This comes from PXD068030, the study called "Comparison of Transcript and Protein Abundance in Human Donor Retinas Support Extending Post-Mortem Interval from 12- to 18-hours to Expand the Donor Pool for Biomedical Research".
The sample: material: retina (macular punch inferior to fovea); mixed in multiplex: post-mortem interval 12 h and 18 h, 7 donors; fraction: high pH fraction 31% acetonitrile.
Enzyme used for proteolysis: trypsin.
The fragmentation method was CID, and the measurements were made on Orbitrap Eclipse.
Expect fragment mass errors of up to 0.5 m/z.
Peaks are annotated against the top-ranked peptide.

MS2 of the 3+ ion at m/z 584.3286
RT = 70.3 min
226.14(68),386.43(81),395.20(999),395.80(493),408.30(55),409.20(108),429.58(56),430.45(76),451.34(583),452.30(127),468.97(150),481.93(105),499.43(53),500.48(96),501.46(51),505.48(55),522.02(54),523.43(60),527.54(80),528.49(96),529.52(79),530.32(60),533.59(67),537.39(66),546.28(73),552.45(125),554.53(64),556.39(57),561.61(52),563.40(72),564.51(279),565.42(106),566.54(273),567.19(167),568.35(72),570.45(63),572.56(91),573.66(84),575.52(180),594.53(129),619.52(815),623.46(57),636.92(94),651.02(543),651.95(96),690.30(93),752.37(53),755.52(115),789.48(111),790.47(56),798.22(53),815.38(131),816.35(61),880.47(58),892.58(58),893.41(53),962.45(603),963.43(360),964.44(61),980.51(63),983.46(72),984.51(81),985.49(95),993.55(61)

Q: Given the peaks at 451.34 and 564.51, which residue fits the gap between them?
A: Observed difference: 113.17. Matching residue: leucine or isoleucine (L/I). Residue mass: 113.08.

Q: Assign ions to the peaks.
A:
y1: 451.34
y1^2: 226.14
y2: 564.51
y4: 789.48
y4^2: 395.20
y5^2: 468.97
b4: 815.38
b4^2: 408.30
b5: 962.45
b5^2: 481.93
b7^2: 594.53
b8^2: 651.02
y1 M+1: 452.30
y2 M+1: 565.42
y4 M+1: 790.47
b4 M+1: 816.35
b5 M+1: 963.43

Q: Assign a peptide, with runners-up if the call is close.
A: [TMTpro]-YSEMFPQIK[TMTpro] - 0.95

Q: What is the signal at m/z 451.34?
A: At m/z 451.34 the ion is y1, which denotes the last residue (K), charge 1+.

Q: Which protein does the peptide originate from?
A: Sodium- and chloride-dependent transporter XTRP3 (SLC6A20, Q9NP91), residues 348 to 356.

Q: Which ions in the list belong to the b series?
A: b4, b5, b7 and b8.